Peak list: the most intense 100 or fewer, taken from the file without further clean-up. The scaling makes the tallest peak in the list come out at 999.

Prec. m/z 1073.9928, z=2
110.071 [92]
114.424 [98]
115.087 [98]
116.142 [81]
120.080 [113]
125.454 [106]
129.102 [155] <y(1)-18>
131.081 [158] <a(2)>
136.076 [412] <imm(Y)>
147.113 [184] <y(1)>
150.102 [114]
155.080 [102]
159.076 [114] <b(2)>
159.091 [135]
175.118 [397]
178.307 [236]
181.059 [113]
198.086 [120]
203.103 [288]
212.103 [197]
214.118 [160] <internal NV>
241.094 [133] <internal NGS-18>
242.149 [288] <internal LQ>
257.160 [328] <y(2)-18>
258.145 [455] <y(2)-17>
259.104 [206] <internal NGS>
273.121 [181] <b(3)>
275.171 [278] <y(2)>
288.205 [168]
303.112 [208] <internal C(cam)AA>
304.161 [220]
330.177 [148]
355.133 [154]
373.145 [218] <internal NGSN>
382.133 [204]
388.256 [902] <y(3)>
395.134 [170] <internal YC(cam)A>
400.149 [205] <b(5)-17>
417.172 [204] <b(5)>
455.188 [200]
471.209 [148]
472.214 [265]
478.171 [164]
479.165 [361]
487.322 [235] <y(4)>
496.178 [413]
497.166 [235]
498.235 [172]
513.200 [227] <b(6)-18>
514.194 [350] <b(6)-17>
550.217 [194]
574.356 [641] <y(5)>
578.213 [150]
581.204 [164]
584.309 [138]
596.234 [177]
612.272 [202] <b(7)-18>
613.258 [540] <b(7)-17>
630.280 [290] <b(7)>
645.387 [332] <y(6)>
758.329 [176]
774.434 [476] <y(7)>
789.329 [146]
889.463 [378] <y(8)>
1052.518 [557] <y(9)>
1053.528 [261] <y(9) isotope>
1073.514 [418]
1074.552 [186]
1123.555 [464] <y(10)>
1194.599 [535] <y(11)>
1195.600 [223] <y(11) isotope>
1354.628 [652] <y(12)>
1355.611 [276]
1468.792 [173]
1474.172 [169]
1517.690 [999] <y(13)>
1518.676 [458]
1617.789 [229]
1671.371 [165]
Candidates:
1. SANGSNVYC(cam)AAYDEASVLQK (very strong)
PTMs: carbamidomethylation on C9; Theoretical neutral mass: 2145.9637 Da; Explained intensity: 60%; Backbone bonds with an ion: 16 of 19; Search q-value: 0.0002; Residues the ladder does not order: S1-A2, G4-S5, N6-V7

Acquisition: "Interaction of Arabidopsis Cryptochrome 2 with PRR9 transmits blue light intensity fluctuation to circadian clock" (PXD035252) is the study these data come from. Sample organism: Arabidopsis thaliana. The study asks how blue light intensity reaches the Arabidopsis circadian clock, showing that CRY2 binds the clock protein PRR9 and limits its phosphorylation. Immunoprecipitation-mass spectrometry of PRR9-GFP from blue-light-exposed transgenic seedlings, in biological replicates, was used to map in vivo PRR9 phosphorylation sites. The digestion used trypsin. Fragmentation by HCD; spectra measured on Orbitrap Fusion Lumos.